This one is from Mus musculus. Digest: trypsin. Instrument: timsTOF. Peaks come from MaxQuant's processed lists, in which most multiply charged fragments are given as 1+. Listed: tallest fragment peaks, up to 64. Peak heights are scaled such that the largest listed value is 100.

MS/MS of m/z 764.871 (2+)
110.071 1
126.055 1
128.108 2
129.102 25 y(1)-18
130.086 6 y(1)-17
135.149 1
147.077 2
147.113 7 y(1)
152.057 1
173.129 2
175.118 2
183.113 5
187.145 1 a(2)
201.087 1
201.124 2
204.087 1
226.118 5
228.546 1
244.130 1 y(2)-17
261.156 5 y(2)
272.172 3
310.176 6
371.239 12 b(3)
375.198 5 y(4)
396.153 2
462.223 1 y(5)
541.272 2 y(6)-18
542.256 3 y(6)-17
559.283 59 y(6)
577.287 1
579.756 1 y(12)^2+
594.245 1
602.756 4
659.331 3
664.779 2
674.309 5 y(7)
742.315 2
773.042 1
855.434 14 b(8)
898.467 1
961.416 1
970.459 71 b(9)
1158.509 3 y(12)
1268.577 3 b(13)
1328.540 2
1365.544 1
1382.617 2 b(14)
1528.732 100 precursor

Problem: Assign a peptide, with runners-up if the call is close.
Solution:
1. ITRPGNTDDPSGGNK, high